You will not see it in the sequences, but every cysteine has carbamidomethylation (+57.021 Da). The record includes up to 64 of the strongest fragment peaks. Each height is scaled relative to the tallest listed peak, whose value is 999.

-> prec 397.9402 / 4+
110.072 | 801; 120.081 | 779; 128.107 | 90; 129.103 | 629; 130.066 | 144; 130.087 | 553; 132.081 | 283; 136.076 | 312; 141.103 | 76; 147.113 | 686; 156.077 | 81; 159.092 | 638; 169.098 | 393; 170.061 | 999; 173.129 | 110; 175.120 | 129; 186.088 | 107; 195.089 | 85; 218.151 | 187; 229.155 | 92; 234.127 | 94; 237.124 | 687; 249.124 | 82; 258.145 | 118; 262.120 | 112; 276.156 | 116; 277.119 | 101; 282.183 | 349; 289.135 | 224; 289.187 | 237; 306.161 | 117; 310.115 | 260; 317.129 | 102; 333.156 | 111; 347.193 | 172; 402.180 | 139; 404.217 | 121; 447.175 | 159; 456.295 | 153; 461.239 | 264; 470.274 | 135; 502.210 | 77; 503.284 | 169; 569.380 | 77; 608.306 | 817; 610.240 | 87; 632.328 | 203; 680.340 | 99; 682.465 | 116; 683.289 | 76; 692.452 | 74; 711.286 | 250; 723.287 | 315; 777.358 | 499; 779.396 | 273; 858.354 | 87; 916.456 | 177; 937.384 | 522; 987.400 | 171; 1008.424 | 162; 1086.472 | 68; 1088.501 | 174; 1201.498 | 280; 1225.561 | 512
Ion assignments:
  110.072 Imm-H
  120.081 Imm-F
  129.103 y1-H2O
  130.087 y1-NH3
  136.076 Imm-Y
  147.113 y1
  173.129 a2
  218.151 y2
  289.187 y3
  306.161 y8+++
  310.115 int(HGN(+0.98))
  402.180 int(TYH)
  404.217 y4
  447.175 int(HGN(+0.98)H)
  503.284 y5
  632.328 y6
  779.396 y7
  916.456 y8
  1086.472 b9
  1088.501 y10
  1225.561 y11
First choice: VTYHGN(+0.98)HFEVDAAK [probable]
Calculated monoisotopic mass: 1587.7318 Da; Intensity explained: 41%; Bond coverage: 10 of 13; Measured neutral mass: 1587.732 Da; Order taken from the database: V1-Y3, G5-N6

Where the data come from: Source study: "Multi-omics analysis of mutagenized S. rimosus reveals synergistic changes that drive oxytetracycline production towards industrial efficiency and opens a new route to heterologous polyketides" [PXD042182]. Source species: Streptomyces rimosus subsp. rimosus. The sample: material: cells. Enzyme used for proteolysis: trypsin. Note that the instrument was Q Exactive HF. The peak lists were processed by MaxQuant, which moves fragments of known charge to their 1+ m/z.